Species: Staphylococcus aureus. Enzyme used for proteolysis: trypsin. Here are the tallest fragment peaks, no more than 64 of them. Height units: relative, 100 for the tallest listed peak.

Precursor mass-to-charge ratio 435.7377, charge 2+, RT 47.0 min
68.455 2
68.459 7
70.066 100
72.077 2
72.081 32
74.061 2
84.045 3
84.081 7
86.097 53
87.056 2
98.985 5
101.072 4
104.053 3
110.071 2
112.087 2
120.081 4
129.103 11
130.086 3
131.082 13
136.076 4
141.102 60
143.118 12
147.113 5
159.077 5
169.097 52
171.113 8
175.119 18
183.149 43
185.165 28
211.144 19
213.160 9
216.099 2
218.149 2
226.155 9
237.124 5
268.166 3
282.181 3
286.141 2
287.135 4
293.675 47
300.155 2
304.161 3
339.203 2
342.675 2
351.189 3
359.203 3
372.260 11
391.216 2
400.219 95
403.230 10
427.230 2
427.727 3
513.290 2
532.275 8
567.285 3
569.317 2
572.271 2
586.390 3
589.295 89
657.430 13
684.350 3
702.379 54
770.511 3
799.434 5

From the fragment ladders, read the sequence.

Precursor at m/z 435.7377 and 2+, hence neutral mass 869.461 Da.

From a start of water plus a proton (19.018), the y ions read from the C-terminal end:
y1 175.119: +156.101 = R
y2 304.161: +129.042 = E
y3 403.230: +99.069 = V
y4 532.275: +129.045 = E
y5 589.295: +57.020 = G
y6 702.379: +113.084 = L/I
y7 799.434: +97.055 = P
Difference between MH+ and the last y ion: 71.03 = A

Take a proton (1.007) as the start and read the b series from the N-terminus:
b2 169.097: +168.090 = perhaps A + P (order unknown)
b3 282.181: +113.084 = L/I
b4 339.203: +57.022 = G

The peptide APLGEVER is the match, with a theoretical mass of 869.461 Da. These steps cannot tell L from I.

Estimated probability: 0.99
Labelled peaks: {"175.119": "y1 +R", "304.161": "y2 +E", "403.230": "y3 +V", "532.275": "y4 +E", "589.295": "y5 +G", "702.379": "y6 +L", "799.434": "y7 +P", "400.219": "y7++", "169.097": "b2 +AP", "282.181": "b3 +L", "339.203": "b4 +G", "287.135": "y2-NH3", "572.271": "y5-NH3", "391.216": "y7-H2O++", "141.102": "a2", "143.118": "internal-LG-CO", "171.113": "internal-LG", "183.149": "internal-PL-CO", "211.144": "internal-PL", "268.166": "internal-PLG", "286.141": "internal-GEV", "300.155": "internal-LGE", "70.066": "imm. P", "72.081": "imm. V", "84.045": "imm. E-H2O", "86.097": "imm. L/I", "112.087": "imm. R-NH3"}